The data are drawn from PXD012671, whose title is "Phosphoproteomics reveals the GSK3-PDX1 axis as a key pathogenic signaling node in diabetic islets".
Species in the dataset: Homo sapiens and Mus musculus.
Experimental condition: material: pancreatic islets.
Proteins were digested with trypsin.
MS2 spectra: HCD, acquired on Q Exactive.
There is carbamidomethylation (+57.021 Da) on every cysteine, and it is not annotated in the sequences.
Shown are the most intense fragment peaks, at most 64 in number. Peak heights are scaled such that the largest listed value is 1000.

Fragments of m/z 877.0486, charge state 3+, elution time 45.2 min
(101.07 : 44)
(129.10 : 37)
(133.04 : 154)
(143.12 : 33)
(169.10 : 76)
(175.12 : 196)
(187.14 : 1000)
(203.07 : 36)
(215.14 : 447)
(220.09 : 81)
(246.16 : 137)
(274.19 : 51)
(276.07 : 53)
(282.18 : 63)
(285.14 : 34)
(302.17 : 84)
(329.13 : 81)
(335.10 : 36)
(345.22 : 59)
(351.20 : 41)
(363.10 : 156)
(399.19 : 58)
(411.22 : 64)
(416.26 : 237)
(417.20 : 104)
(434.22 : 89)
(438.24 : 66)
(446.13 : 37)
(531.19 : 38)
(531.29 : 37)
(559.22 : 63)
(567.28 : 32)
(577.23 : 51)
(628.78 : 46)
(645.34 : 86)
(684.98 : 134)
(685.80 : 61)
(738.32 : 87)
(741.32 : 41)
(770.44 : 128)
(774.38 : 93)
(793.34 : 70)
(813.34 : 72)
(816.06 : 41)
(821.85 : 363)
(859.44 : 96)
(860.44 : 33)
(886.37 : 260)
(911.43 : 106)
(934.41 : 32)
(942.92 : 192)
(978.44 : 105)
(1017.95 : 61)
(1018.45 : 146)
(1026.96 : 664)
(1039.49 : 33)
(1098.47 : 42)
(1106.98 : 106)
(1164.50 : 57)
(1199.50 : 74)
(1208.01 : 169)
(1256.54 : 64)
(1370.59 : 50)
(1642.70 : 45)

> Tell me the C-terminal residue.
R = arginine.

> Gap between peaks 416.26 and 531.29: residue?
Taking the difference yields 115.03, in agreement with aspartate (D), residue mass 115.03.

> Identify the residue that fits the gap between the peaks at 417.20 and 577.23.
Observed 160.03, residue mass 160.03, matched to cysteine (C) with carbamidomethylation.

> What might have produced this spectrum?
TLSDCPALEGSQNGCQHENDAAVR (99%)

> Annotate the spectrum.
101.07 (Imm-Q) | 133.04 (Imm-C(cam)) | 169.10 (int PA) | 175.12 (y1) | 187.14 (a2) | 203.07 (int SD) | 215.14 (b2) | 274.19 (y2) | 276.07 (int DC) | 282.18 (int PAL) | 302.17 (b3) | 329.13 (int CPA) | 345.22 (y3) | 363.10 (int SDC) | 399.19 (b4-H2O) | 411.22 (int PALE) | 416.26 (y4) | 417.20 (b4) | 531.29 (y5) | 559.22 (b5-H2O) | 577.23 (b5) | 628.78 (y11²⁺) | 645.34 (y6) | 685.80 (y12²⁺) | 741.32 (y13-NH3²⁺) | 774.38 (y7) | 793.34 (y14²⁺) | 813.34 (y15-NH3²⁺) | 821.85 (y15²⁺) | 886.37 (y16²⁺) | 911.43 (y8) | 934.41 (y17-NH3²⁺) | 942.92 (y17²⁺) | 978.44 (y18²⁺) | 1017.95 (y19-H2O²⁺) | 1018.45 (y19-NH3²⁺) | 1026.96 (y19²⁺) | 1039.49 (y9) | 1098.47 (y20-NH3²⁺) | 1106.98 (y20²⁺) | 1164.50 (y21²⁺) | 1208.01 (y22²⁺) | 1256.54 (y11) | 1370.59 (y12) | 1642.70 (y15)

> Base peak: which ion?
The identity of the m/z 187.14 peak is a2: the first 2 residues (TL), charge 1+, minus CO.

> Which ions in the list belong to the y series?
y1, y2, y3, y4, y5, y6, y7, y8, y9, y11, y12, y14, y15, y16, y17, y18, y19, y20, y21 and y22.